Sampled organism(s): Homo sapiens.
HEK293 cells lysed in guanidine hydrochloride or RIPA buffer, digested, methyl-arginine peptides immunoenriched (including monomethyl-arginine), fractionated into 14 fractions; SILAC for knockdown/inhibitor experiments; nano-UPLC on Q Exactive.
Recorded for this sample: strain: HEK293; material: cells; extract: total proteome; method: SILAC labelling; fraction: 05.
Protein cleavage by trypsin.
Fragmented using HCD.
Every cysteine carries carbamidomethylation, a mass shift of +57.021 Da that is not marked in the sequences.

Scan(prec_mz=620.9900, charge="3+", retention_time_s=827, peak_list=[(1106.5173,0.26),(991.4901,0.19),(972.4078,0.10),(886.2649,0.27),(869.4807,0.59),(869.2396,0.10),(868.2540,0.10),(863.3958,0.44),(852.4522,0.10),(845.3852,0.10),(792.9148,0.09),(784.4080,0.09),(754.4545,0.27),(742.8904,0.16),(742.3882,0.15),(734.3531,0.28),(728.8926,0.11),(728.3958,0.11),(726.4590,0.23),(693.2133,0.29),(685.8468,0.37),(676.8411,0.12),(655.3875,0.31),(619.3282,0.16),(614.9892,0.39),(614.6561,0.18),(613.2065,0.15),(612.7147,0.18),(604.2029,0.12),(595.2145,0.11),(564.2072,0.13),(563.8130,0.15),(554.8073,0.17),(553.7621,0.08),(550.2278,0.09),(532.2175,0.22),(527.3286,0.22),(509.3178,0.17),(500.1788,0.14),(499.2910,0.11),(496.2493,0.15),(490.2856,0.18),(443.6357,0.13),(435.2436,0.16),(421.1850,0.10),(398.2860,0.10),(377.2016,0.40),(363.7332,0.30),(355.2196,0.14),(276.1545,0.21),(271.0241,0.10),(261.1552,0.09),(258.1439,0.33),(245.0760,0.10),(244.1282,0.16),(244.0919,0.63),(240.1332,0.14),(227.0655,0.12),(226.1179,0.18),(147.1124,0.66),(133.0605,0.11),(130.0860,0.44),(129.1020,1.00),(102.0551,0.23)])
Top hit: RKIEQVDKEDEITEK via the M+1 peak, 90%
Mods: none | Formula: C78H134N22O30 | Theoretical neutral mass: 1858.9636 Da | Share of listed intensity explained: 69% | Protein match: Nucleolar protein 58 (NOP58, Q9Y2X3) | Protein positions: 443-457 | Precursor neutral mass: 1859.948 Da (M+1 peak) | Order not shown by the fragments: R1-I3
Assignments: 129.10 [y1-H2O], 147.11 [y1], 869.48 [b7], 130.09 [y1-NH3], 863.40 [y7], 377.20 [y3], 614.99 [parent-NH3^3+], 685.85 [b11^2+], 258.14 [y2-H2O], 655.39 [b5], 734.35 [y6], 754.45 [b6], 1106.52 [y9], 726.46 [a6], 102.06 [immonium E], 527.33 [b4], 276.15 [y2], 991.49 [y8], 614.66 [parent-H2O^3+], 490.29 [y4], 509.32 [b4-H2O], 554.81 [b9-H2O^2+], 244.13 [internal-DK], 435.24 [b7^2+], 619.33 [y5], 742.89 [b12^2+ M+1], 563.81 [b9^2+], 742.39 [b12^2+], 496.25 [y8^2+], 227.07 [internal-ED-H2O], 676.84 [b11-H2O^2+], 499.29 [b8^2+], 845.39 [y7-H2O], 245.08 [internal-ED], 398.29 [b3], 792.91 [b13^2+], 553.76 [y9^2+]